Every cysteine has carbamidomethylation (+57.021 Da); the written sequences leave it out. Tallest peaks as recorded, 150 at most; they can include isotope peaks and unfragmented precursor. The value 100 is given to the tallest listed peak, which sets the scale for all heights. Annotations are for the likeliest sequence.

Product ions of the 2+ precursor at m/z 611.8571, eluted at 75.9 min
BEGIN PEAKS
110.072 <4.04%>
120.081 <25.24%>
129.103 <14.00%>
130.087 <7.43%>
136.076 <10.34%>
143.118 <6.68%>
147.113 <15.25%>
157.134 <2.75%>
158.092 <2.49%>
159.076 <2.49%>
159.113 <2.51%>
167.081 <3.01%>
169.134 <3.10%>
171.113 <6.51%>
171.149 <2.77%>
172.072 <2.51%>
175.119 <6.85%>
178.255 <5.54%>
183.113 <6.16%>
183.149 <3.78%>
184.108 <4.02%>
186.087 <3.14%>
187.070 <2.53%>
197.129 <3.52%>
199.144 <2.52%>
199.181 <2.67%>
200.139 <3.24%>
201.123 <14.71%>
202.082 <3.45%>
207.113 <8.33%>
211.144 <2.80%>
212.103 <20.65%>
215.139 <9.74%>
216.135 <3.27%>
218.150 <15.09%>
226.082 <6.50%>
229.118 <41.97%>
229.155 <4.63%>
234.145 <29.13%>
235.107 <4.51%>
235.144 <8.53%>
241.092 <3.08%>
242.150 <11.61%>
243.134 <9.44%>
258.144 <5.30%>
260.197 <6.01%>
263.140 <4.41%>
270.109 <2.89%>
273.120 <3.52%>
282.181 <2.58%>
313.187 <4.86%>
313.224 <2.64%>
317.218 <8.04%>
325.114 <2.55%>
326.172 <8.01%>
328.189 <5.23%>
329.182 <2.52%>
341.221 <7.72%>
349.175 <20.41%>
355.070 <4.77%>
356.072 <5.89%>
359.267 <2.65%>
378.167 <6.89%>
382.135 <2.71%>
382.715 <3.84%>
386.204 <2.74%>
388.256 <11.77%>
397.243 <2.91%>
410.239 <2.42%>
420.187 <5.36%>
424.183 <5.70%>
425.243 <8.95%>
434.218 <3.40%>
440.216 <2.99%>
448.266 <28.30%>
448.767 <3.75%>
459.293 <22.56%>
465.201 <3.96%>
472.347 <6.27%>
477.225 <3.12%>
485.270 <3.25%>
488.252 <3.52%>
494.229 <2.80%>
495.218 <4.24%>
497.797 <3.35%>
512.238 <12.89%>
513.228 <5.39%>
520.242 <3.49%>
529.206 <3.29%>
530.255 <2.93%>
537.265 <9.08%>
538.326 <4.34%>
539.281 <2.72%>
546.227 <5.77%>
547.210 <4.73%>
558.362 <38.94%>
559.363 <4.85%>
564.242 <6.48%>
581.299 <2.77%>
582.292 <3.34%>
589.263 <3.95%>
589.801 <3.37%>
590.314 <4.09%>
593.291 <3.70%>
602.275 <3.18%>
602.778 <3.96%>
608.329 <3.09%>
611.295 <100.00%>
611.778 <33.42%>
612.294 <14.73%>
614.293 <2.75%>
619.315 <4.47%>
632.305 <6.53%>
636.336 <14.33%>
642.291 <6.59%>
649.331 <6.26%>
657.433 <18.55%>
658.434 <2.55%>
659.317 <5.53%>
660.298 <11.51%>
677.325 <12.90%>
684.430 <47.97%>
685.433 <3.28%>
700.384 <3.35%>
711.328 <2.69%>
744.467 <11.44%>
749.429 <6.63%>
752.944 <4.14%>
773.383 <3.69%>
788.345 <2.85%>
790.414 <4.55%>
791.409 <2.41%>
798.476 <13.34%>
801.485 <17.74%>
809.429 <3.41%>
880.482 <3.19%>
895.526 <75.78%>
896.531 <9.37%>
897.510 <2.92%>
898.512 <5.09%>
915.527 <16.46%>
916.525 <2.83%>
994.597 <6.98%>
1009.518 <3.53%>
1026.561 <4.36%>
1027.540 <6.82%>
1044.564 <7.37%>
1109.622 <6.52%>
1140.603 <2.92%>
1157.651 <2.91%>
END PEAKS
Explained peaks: y8 (895.526), y6 (684.430), b2 (229.118), y8^2+ (448.266), y1 (147.113), a2 (201.123), b6 (636.336), y1-H2O (129.103), y7 (798.476), y8 isotope (896.531), int(PNPDL) (537.265), b4 (425.243), int(PDL) (326.172), y1-NH3 (130.087), y9 (994.597), y10 (1109.622), y4 (472.347), y2 (260.197), int(PNPD) (424.183), b3 (328.189), b6-NH3 (619.315), int(PDLVL) (538.326), y8^2+ isotope (448.767), y9^2+ (497.797), y6 isotope (685.433), int(NPDL) (440.216), a4 (397.243), b5 (539.281), y3 (359.267)
Proposed peptide: IDVPNPDLVLK, probability 99%
PTMs: none
Precursor error: +2.3 ppm
Intensity explained: 30%
Backbone bonds with an ion: 10 of 10
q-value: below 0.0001

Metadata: Organism: Moorella thermoacetica ATCC 39073. Conditions of this sample: strain: ATCC 39073. Protease used: trypsin. Instrument: Orbitrap Fusion Lumos; fragmentation: HCD.